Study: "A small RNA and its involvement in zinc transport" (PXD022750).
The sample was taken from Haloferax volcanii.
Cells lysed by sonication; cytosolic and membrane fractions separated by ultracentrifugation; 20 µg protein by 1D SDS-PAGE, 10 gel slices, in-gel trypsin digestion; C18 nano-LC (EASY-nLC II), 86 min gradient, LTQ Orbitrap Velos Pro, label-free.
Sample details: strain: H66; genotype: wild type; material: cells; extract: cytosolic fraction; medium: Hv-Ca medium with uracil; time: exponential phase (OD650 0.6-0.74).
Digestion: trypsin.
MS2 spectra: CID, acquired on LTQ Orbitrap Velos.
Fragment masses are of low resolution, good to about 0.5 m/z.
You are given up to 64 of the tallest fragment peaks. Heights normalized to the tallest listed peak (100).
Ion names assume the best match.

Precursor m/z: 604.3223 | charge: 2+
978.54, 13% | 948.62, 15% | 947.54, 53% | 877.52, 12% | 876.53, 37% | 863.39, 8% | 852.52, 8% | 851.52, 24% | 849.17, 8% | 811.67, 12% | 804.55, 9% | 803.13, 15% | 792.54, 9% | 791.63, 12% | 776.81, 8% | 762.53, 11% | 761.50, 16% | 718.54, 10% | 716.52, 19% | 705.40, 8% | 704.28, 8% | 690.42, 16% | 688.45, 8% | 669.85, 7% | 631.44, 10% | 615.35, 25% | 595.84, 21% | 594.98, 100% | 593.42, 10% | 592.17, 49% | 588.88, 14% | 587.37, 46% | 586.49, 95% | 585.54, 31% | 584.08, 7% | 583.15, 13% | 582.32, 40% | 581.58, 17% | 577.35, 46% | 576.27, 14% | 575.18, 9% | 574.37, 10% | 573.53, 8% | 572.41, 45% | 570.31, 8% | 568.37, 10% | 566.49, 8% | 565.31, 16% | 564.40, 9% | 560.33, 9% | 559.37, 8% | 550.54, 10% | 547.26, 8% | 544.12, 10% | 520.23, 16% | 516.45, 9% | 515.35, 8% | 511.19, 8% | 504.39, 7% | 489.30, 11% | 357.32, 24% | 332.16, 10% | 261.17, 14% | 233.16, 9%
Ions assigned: 233.16 [a2], 261.17 [b2], 332.16 [b3], 357.32 [y3], 520.23 [y4], 560.33 [y5-NH3], 577.35 [y5], 594.98 [parent-H2O^2+], 631.44 [b6], 688.45 [b7], 690.42 [y6], 761.50 [y7], 851.52 [b8], 852.52 [b8 isotope], 876.53 [y8], 877.52 [y8 isotope], 947.54 [y9], 948.62 [y9 isotope]
Plausible peptides:
- M[+15.9949]LADALGYPLK, 99%
Modified residues: oxidation on M1
Formula: C55H90N12O16S
Calculated monoisotopic mass: 1206.6318 Da
Intensity explained: 37%
Cleavages seen: 7 of 10
From protein: DUF4013 family protein (HVO_2881, D4GXK2)
Position in protein: 1-11
Observed mass: 1206.630 Da